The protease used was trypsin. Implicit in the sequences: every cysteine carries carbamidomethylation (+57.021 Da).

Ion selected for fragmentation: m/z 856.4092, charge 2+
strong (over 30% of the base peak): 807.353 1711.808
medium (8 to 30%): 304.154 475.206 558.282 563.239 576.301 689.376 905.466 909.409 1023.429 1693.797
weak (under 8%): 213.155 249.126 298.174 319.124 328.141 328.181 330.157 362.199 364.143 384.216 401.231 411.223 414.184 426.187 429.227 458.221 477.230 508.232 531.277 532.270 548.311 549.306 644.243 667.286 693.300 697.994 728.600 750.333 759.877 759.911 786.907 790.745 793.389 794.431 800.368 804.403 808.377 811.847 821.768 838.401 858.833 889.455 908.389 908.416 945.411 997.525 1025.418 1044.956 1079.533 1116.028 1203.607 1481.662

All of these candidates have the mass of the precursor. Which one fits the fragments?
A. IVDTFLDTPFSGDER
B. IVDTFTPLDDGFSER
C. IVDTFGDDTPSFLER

Option A: IVDTFLDTPFSGDER. Totals of matched b and y ions: 11 for A, 4 for B and 4 for C.

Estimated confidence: 99%
Annotation: 304.154: y2 | 563.239: y5 | 807.353: y7 | 908.416: y8 | 1023.429: y9 | 750.333: y13^2 | 213.155: b2 | 328.181: b3 | 429.227: b4 | 576.301: b5 | 689.376: b6 | 804.403: b7 | 905.466: b8 | 1481.662: y13-H2O | 411.223: b4-H2O | 558.282: b5-H2O | 1711.808: precursor | 477.230: int(DTFL)